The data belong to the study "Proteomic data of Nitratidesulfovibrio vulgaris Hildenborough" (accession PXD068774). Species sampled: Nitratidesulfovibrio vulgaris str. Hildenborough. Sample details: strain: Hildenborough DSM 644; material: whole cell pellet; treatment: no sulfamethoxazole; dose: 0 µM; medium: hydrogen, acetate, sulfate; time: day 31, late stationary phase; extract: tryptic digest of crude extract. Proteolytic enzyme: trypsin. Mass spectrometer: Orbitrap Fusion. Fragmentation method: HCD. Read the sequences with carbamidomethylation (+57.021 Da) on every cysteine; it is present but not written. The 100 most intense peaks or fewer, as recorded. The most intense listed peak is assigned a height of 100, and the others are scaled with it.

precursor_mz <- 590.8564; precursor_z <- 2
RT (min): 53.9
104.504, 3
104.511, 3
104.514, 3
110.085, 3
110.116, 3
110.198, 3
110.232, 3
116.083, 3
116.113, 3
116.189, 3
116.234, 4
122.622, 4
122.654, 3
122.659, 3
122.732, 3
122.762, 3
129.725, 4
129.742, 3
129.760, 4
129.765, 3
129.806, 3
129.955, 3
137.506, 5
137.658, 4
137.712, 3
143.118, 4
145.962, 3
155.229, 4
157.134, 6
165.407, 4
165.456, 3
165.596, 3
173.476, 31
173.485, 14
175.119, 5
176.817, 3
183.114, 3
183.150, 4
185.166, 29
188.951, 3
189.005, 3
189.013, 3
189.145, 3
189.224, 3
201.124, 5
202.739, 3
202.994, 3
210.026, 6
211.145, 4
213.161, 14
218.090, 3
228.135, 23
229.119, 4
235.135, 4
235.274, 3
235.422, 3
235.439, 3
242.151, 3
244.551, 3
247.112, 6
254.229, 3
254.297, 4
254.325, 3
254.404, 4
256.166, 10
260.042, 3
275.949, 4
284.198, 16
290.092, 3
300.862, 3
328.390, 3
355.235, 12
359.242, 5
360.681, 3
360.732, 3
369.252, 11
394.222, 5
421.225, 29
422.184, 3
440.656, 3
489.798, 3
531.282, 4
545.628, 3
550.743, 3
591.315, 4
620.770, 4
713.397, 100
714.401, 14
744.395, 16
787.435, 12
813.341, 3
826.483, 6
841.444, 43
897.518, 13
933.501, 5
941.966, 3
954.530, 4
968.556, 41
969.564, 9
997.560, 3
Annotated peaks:
mz,ion
175.12,y1 +R
359.24,y3 +IA
713.40,y7
826.48,y8 +L
897.52,y9 +A
968.56,y10 +A
213.16,b2 +LV
284.20,b3 +A
355.24,b4 +A
185.17,a2
242.15,int(VAA)
256.17,int(AAL)
714.40,y7 isotope
969.56,y10 isotope
Sequence: LVAALPAADIAR
ID confidence: 0.99
PTMs: none
Molecular formula: C53H93N15O15
Monoisotopic mass: 1179.6976 Da
Error: +0.6 ppm
Protein match: Sensory box/GGDEF domain/EAL domain protein (DVU_2432, Q729B9)
Protein positions: 215-226
Species: Nitratidesulfovibrio vulgaris
Precursor neutral mass: 1179.698 Da
Order taken from the database: L1-V2, P6-D9, I10-A11